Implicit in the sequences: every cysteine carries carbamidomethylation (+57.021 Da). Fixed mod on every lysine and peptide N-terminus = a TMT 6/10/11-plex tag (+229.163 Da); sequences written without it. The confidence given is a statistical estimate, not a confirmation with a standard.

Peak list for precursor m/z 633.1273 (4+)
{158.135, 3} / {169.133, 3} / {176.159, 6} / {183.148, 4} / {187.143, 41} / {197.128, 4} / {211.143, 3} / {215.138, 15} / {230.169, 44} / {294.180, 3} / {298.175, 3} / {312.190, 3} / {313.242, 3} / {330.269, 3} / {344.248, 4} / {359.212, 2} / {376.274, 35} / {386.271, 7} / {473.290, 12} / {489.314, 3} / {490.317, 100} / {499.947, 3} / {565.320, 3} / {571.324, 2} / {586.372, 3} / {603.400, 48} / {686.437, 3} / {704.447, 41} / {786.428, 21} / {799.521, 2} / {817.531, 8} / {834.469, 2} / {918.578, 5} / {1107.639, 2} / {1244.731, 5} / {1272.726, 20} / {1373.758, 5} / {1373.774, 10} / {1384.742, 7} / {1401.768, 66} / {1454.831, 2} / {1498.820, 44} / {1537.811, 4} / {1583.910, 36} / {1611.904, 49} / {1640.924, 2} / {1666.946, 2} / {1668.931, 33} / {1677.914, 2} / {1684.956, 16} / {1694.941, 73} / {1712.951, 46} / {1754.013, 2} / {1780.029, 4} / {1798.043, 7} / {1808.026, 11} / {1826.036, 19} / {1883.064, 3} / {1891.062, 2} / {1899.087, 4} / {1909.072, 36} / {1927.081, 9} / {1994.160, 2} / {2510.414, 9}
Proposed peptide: RPTSDKEEPLTLTLNK (confidence 99%)
Chemical formula: C103[13C]12H196N25[15N]3O34; Calculated monoisotopic mass: 2528.4782 Da; Explained intensity: 88%; Cleavages seen: 11 of 15; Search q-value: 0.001; Source protein: Calponin-homology (CH) domain-containing protein (NEMVEDRAFT_v1g239614, A7RNL3); Location: 2547-2562; Taxon: Nematostella vectensis; Order taken from the database: P2-D5, K6-E7
Fragment matches:
y1	376.274
y2	490.317
y3	603.400
y4	704.447
y5	817.531
y6	918.578
b1	386.271
b5	786.428
b7	1272.726
b8	1401.768
b9	1498.820
b10	1611.904
b11	1712.951
b12	1826.036
b13	1927.081
y2-NH3	473.290
y3-NH3	586.372
y4-H2O	686.437
y5-H2O	799.521
b8-NH3	1384.742
b11-H2O	1694.941
b12-H2O	1808.026
b13-H2O	1909.072
a7	1244.731
a8	1373.774
a10	1583.910
a11	1684.956
a12	1798.043
a13	1899.087
int(PL-CO)	183.148
int(LT-CO)	187.143
int(LT-H2O)	197.128
int(PL)	211.143
int(LT)	215.138
int(PLT-H2O)	294.180
int(PLT)	312.190
intact tag	230.169

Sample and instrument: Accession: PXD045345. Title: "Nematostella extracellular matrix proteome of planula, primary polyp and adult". Sample origin: Nematostella vectensis. Sample conditions: material: decellularized mesoglea (extracellular matrix). Digestion enzyme: trypsin. Mass spectrometer: Q Exactive.